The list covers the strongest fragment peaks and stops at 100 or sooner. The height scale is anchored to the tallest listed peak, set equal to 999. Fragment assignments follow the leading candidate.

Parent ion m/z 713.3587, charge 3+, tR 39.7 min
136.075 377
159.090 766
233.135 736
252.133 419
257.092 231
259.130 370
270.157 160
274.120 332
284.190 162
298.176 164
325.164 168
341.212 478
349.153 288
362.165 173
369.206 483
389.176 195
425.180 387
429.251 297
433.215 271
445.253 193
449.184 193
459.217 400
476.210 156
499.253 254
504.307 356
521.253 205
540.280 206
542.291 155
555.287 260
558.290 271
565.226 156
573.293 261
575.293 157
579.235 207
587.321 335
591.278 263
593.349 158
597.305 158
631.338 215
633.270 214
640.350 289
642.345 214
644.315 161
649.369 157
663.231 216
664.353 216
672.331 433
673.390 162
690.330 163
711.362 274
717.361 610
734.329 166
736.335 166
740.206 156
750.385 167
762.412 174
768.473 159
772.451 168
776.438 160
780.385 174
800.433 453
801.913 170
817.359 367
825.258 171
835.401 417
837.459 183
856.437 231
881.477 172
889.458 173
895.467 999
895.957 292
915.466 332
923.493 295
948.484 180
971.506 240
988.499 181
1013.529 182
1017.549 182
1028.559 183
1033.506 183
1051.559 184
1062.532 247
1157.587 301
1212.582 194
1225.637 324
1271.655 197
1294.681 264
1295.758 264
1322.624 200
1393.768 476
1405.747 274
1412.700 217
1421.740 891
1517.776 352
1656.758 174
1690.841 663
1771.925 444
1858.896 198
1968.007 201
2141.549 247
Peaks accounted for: [(349.153, "y3 +WSG"), (717.361, "y7"), (459.217, "b4"), (736.335, "b6 +YN"), (835.401, "b7 +V"), (1322.624, "b11"), (1421.740, "b12 +V"), (711.362, "b12^2"), (1690.841, "b15 +PTA"), (895.467, "b16^2 +V"), (988.499, "b17^2 +W"), (1157.587, "y11-H2O"), (750.385, "y14-NH3^2"), (801.913, "b14-NH3^2"), (1771.925, "b16-H2O"), (233.135, "a2"), (298.176, "int(VPT)"), (476.210, "int(PTYN)"), (555.287, "int(PTAVW)"), (672.331, "int(PPTYNV)"), (136.075, "imm Y"), (159.090, "imm W"), (895.957, "b16^2 13C")]
Top candidate: YPPTYNVKDMLVPTAVWSG 0.90
Modified residues: none
Molecular formula: C100H148N22O28S
Theoretical neutral mass: 2137.0554 Da
Mass error: -0.5 ppm
Explained intensity: 34%
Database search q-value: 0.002
Protein's organism: Homo sapiens
Precursor neutral mass: 2137.054 Da
Residues whose order the peaks leave open: Y1-T4, Y5-N6, K8-L11, P13-A15, S18-G19

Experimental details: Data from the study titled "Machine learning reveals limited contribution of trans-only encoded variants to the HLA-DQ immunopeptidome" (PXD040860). Sample from Homo sapiens. Conditions of this sample: run type: fraction series; strain: IHW09052; material: HLA-homozygous B lymphoblastoid cells; medium: RPMI with 15% fetal bovine serum and sodium pyruvate; extract: HLA-DQ-bound peptides (SPVL3 antibody affinity eluate); fraction: RP-HPLC fraction 25. Digestion: none; peptides measured without protease treatment. These spectra were measured on TripleTOF 5600.